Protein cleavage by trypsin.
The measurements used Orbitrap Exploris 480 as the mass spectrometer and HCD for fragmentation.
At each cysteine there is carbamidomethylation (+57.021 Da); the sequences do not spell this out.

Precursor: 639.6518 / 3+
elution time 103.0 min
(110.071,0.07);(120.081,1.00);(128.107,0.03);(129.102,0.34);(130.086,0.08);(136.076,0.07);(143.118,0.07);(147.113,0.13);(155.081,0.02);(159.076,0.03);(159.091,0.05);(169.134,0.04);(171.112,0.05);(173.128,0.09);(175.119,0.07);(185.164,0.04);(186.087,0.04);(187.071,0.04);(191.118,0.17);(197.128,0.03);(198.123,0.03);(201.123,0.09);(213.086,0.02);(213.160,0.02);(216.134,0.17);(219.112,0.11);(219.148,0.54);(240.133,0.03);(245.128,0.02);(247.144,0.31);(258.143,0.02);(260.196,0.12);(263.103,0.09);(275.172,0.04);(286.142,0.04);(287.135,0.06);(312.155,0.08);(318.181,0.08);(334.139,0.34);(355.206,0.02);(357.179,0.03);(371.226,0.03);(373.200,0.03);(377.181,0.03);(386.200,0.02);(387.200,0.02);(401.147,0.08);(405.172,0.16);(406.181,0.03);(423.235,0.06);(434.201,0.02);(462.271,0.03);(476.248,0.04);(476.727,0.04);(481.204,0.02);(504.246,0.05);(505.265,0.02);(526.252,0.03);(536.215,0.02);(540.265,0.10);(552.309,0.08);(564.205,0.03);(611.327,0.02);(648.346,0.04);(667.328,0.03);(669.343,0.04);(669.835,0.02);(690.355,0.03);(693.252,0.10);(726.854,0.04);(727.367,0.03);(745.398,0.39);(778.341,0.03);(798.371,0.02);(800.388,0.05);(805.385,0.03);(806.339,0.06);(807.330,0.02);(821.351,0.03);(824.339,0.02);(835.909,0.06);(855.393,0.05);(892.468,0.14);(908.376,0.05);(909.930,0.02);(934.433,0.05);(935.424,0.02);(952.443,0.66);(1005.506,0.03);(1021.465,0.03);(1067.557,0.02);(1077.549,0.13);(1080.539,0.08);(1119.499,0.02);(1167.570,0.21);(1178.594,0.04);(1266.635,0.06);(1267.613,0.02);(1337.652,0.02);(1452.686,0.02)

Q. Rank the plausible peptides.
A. VFAFDAVSKPGMDYELK
Posterior probability: 99%

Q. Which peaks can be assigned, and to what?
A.
147.113 → y1 +K
260.196 → y2 +L
552.309 → y4 +YE
667.328 → y5 +D
798.371 → y6 +M
855.393 → y7 +G
952.443 → y8 +P
476.727 → y8²⁺
1080.539 → y9 +K
1167.570 → y10 +S
1266.635 → y11 +V
669.343 → y12²⁺ +A
1452.686 → y13 +D
726.854 → y13²⁺
800.388 → y14²⁺ +F
835.909 → y15²⁺ +A
247.144 → b2 +VF
318.181 → b3 +A
129.102 → y1-H2O
130.086 → y1-NH3
371.226 → y3-H2O
934.433 → y8-H2O
935.424 → y8-NH3
219.148 → a2
143.118 → AV-CO internal
155.081 → PG internal
159.076 → DA-CO internal
171.112 → AV internal
187.071 → DA internal
191.118 → FA-CO internal
198.123 → SK-H2O internal
216.134 → SK internal
219.112 → FA internal
263.103 → FD internal
286.142 → DAV internal
334.139 → AFD internal
401.147 → PGMD internal
481.204 → FAFD internal
693.252 → PGMDYE internal
120.081 → F immonium
136.076 → Y immonium
Probably mixed in: VTGQFPWSSLR (2+, m/z 639.34): y1 175.119, b2 201.123, b3 258.143, b4 386.200, y5 648.346, y6 745.398, y7 892.468, y9 1077.549, y10 1178.594